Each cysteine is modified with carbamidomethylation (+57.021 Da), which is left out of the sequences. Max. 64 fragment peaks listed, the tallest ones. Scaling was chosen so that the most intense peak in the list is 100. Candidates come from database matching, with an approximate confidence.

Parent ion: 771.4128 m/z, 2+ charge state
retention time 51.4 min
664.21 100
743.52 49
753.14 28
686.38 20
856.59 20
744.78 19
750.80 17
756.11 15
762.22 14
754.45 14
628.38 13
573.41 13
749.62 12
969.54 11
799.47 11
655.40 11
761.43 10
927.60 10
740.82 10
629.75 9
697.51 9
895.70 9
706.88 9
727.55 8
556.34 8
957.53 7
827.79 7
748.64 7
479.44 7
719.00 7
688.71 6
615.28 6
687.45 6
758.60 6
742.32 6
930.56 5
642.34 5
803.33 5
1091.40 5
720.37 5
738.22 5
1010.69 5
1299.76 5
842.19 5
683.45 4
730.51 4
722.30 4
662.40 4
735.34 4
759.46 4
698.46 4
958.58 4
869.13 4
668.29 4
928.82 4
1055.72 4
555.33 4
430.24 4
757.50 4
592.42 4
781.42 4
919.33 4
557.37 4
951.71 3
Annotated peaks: none
Putative peptide: no reliable match

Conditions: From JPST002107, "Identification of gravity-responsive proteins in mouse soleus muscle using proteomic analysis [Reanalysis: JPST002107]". The material is from Mus musculus. The sample: strain: C57BL/6J; material: soleus muscle; treatment: hindlimb unloading. Digestion was done with trypsin. The mass spectrometer was LTQ Orbitrap Elite. Fragment tolerance: 0.5 m/z.